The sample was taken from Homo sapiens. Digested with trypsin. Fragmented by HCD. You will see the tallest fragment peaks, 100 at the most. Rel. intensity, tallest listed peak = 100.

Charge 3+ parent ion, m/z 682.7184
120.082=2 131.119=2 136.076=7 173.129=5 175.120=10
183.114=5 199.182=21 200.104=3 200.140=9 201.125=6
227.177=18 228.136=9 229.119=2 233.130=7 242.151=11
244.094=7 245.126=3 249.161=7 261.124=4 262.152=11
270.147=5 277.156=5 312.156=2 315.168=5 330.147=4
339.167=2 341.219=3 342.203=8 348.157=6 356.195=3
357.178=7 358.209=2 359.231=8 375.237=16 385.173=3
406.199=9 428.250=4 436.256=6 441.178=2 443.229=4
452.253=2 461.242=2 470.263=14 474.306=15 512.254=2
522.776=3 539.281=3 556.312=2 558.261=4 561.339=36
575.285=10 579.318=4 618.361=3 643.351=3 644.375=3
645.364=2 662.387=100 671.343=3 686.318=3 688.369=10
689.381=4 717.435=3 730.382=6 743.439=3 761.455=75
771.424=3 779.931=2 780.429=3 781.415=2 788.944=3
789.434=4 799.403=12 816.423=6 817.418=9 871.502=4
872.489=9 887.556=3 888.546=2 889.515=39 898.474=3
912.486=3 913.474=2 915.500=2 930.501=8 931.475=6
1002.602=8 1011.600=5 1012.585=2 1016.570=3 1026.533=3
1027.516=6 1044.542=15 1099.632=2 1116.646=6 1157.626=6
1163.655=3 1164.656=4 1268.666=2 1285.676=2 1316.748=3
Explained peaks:
175.120 y(1) +R
262.152 y(2) +S
375.237 y(3) +L
474.306 y(4) +V
561.339 y(5) +S
662.387 y(6) +T
761.455 y(7) +V
889.515 y(8) +Q
1002.602 y(9) +L
1116.646 y(10) +N
788.944 y(14)²⁺
227.177 b(2) +IL
342.203 b(3) +D
470.263 b(4) +Q
730.382 b(6) +PY
817.418 b(7) +S
930.501 b(8) +L
1044.542 b(9) +N
1157.626 b(10) +L
1285.676 b(11) +Q
245.126 y(2)-NH3
358.209 y(3)-NH3
644.375 y(6)-H2O
645.364 y(6)-NH3
743.439 y(7)-H2O
871.502 y(8)-H2O
872.489 y(8)-NH3
436.256 y(8)-H2O²⁺
779.931 y(14)-H2O²⁺
780.429 y(14)-NH3²⁺
452.253 b(4)-H2O
799.403 b(7)-H2O
912.486 b(8)-H2O
913.474 b(8)-NH3
1026.533 b(9)-H2O
1027.516 b(9)-NH3
1268.666 b(11)-NH3
199.182 a(2)
173.129 int(SL-CO)
183.114 int(SL-H2O)
200.140 int(LN-CO)
201.125 int(SL)
228.136 int(LN)
229.119 int(LD)
233.130 int(PY-CO)
242.151 int(LQ)
244.094 int(DQ)
261.124 int(PY)
315.168 int(SLN)
330.147 int(PYS-H2O)
341.219 int(LNL)
348.157 int(PYS)
356.195 int(NLQ)
357.178 int(LDQ)
428.250 int(SLNL)
461.242 int(PYSL)
575.285 int(PYSLN)
688.369 int(PYSLNL)
136.076 imm. Y
Ranked matches: {"ILDQPYSLNLQVTSVLSR": "99%"}
Molecular formula: C91H152N24O29; Calculated mass: 2045.1157 Da; Explained intensity: 81%; Backbone bonds with an ion: 15 of 17; Measured neutral mass: 2045.133 Da; Residues whose order the peaks leave open: P5-Y6